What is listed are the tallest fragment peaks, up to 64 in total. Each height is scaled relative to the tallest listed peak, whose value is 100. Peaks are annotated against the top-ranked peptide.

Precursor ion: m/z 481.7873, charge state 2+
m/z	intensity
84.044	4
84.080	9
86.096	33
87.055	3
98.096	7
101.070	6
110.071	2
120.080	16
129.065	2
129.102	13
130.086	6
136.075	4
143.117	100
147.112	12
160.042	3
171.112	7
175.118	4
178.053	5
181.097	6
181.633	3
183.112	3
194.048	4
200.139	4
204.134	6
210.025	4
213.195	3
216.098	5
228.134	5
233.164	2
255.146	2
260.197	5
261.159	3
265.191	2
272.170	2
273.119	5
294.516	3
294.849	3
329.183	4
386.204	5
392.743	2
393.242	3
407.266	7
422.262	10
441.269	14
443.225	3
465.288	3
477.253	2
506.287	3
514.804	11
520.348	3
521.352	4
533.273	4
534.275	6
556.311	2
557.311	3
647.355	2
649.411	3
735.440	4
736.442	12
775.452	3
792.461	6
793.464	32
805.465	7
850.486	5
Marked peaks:
y(1) +K	147.112
y(2) +I	260.197
y(3) +F	407.266
y(4) +I	520.348
y(6) +SQ	735.440
y(7) +G	792.461
b(1) +(cam)-L	171.112
b(2) +G	228.134
b(4) +SQ	443.225
b(5) +I	556.311
y(1)-H2O	129.102
y(1)-NH3	130.086
a(1)	143.117
a(2)	200.139
internal SQ	216.098
internal IF-CO	233.164
internal IF	261.159
internal GSQ	273.119
internal SQI	329.183
internal GSQI	386.204
Imm-Q-NH3	84.044
Imm-K-NH3	84.080
Imm-L/I	86.096
Imm-Q	101.070
Imm-F	120.080
Top candidate: (cam)-LGSQIFIK, very likely, 90%
Mods: carbamidomethylation on the N-terminus | Precursor error: +0.4 ppm | Cleavages seen: 6 of 7 | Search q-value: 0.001 | Neutral mass: 961.560 Da | Residues whose order the peaks leave open: S3-Q4

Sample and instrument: Organism: Mus musculus. Sample details: material: keratinocytes; genotype: Cre-inducible TurboID-MAP3K1 transgenic. The proteins had been digested by trypsin. Recorded with HCD fragmentation (instrument: Orbitrap Eclipse).